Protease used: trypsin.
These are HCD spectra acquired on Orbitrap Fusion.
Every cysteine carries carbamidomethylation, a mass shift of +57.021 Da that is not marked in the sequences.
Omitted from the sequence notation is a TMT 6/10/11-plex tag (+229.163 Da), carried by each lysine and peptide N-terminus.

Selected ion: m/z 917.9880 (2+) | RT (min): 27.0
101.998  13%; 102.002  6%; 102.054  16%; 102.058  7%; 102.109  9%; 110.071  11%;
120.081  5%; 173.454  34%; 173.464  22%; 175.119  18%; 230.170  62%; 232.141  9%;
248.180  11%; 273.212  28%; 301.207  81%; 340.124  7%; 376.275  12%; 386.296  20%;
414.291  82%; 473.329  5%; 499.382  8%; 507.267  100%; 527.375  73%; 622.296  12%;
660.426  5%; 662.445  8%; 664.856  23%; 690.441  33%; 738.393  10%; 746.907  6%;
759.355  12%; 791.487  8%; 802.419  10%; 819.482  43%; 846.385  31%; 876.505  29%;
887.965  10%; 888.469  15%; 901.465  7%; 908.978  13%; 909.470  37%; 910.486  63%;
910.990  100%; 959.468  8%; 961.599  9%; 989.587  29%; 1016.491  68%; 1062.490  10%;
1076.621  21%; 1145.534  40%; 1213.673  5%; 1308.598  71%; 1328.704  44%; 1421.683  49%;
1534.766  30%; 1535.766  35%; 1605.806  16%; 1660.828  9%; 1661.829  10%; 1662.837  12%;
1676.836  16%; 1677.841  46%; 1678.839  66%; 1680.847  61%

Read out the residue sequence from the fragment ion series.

From precursor m/z 917.9880 and charge 2+, the neutral mass comes to 1833.961 Da.

y series read C-terminus first; origin at water plus a proton (19.018):
y1 175.119: +156.101 = R
y2 232.141: +57.022 = G
y4 507.267: +275.126 = a gap that fits F + Q (order open)
y5 622.296: +115.029 = D
y6 759.355: +137.059 = H
y7 846.385: +87.030 = S
y8 959.468: +113.083 = L/I
y9 1016.491: +57.023 = G
y10 1145.534: +129.043 = E
y11 1308.598: +163.064 = Y
y12 1421.683: +113.085 = L/I
y13 1534.766: +113.083 = L/I
What is left from the last y ion to MH+: 300.20 = A with the terminal +229.16

Reading the b ions from the N-terminus, with a proton (1.007) as the start:
b1 301.207: +300.200 = A with the terminal +229.16
b2 414.291: +113.084 = L/I
b3 527.375: +113.084 = L/I
b4 690.441: +163.066 = Y
b5 819.482: +129.041 = E
b6 876.505: +57.023 = G
b7 989.587: +113.082 = L/I
b8 1076.621: +87.034 = S
b9 1213.673: +137.052 = H
b10 1328.704: +115.031 = D

The steps fix ALLYEGLSHD(275.126 Da)GR, where a mass stands for residues that they leave open. L is written for L/I.

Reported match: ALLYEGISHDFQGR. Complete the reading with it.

275.126 Da is FQ, whose residues add up to 275.127.
Calculated mass 1833.958 Da; observed 1833.961 Da.

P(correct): 0.99
Annotated peaks: y1 = 175.119 | y2 = 232.141 | y4 = 507.267 | y5 = 622.296 | y6 = 759.355 | y7 = 846.385 | y8 = 959.468 | y9 = 1016.491 | y10 = 1145.534 | y11 = 1308.598 | y12 = 1421.683 | y13 = 1534.766 | b1 = 301.207 | b2 = 414.291 | b3 = 527.375 | b4 = 690.441 | b5 = 819.482 | b6 = 876.505 | b7 = 989.587 | b8 = 1076.621 | b9 = 1213.673 | b10 = 1328.704 | b10++ = 664.856 | b11++ = 738.393 | b12++ = 802.419 | a1 = 273.212 | a2 = 386.296 | a3 = 499.382 | a4 = 662.445 | a5 = 791.487 | a7 = 961.599 | prec-H2O++ = 908.978 | prec-NH3++ = 909.470 | internal-SHD = 340.124 | immonium E = 102.054 | immonium H = 110.071 | immonium F = 120.081 | tag ion = 230.170 | y13 isotope = 1535.766